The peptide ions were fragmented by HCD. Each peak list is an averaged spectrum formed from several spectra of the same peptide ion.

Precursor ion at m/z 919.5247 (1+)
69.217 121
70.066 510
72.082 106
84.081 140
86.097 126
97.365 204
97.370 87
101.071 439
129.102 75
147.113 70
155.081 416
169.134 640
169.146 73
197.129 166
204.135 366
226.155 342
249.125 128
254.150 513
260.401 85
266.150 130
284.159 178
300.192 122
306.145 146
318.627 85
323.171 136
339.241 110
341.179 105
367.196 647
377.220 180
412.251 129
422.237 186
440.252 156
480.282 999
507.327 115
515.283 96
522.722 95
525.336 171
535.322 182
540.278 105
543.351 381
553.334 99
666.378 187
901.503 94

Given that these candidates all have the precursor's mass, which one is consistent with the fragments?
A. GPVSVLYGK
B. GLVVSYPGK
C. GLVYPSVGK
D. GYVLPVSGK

Answer: A

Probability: 0.99
Ion assignments: P immonium 70.066 | V immonium 72.082 | K-NH3 immonium 84.081 | L/I immonium 86.097 | y1-H2O 129.102 | y1 147.113 | b2 155.081 | internal PV-CO 169.134 | internal PV 197.129 | y2 204.135 | a3 226.155 | b3 254.150 | internal PVS-H2O 266.150 | internal PVS 284.159 | internal SVL 300.192 | b4-H2O 323.171 | b4 341.179 | y3 367.196 | a5 412.251 | b5-H2O 422.237 | b5 440.252 | y4 480.282 | a6 525.336 | b6-H2O 535.322 | b6 553.334 | y6 666.378 | parent-H2O 901.503